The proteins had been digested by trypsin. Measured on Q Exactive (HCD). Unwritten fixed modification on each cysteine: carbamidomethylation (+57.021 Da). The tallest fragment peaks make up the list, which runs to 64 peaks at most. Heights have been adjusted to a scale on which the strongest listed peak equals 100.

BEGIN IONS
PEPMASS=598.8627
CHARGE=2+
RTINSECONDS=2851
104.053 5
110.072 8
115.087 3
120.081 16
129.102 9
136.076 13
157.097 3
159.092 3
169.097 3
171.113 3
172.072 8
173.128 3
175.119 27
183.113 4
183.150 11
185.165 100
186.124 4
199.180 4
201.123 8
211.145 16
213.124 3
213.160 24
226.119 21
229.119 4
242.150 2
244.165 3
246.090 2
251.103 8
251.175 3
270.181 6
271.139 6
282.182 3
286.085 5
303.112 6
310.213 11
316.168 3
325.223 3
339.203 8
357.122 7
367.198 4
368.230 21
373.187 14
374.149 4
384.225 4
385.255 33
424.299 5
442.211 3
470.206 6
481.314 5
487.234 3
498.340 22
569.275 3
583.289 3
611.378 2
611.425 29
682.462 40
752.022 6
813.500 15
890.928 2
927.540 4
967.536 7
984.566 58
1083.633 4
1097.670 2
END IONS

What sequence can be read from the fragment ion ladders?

The precursor ion at m/z 598.8627 carries charge 2+, so its neutral mass is 1195.711 Da.

y ions in order from the C-terminus, measured from water plus a proton (19.018):
y1 175.119: +156.101 = R
y3 385.255: +210.136 = a gap, perhaps L/I + P
y4 498.340: +113.085 = L/I
y5 611.425: +113.085 = L/I
y6 682.462: +71.037 = A
y7 813.500: +131.038 = M
y8 927.540: +114.040 = N
y9 984.566: +57.026 = G
y10 1083.633: +99.067 = V
End of the y ladder to MH+: 113.09 = L/I

We read the b series from the N-terminus, starting from a proton (1.007):
b2 213.160: +212.153 = a gap, perhaps L/I + V
b3 270.181: +57.021 = G
b4 384.225: +114.044 = N

These singly charged ions give only part of the sequence: LVGNMALL<gap 210.136>R. Mass does not tell L from I, so L stands for either.

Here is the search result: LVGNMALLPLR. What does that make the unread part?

210.136: PL, 210.137 by calculation
Its calculated mass is 1195.711 Da, and the precursor gives 1195.711.

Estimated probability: 99%
Peak annotations: [(104.053, "immonium M"), (129.102, "int VG-CO"), (157.097, "int VG"), (172.072, "int GN"), (175.119, "y1"), (183.150, "int LP-CO"), (185.165, "a2"), (211.145, "int LP"), (213.160, "b2"), (246.090, "int NM"), (270.181, "b3"), (271.139, "int VGN"), (303.112, "int GNM"), (316.168, "int MAL"), (367.198, "b4-NH3"), (368.230, "y3-NH3"), (374.149, "int GNMA"), (384.225, "b4"), (385.255, "y3"), (481.314, "y4-NH3"), (498.340, "y4"), (569.275, "b6-NH3"), (611.425, "y5"), (682.462, "y6"), (813.500, "y7"), (927.540, "y8"), (967.536, "y9-NH3"), (984.566, "y9"), (1083.633, "y10")]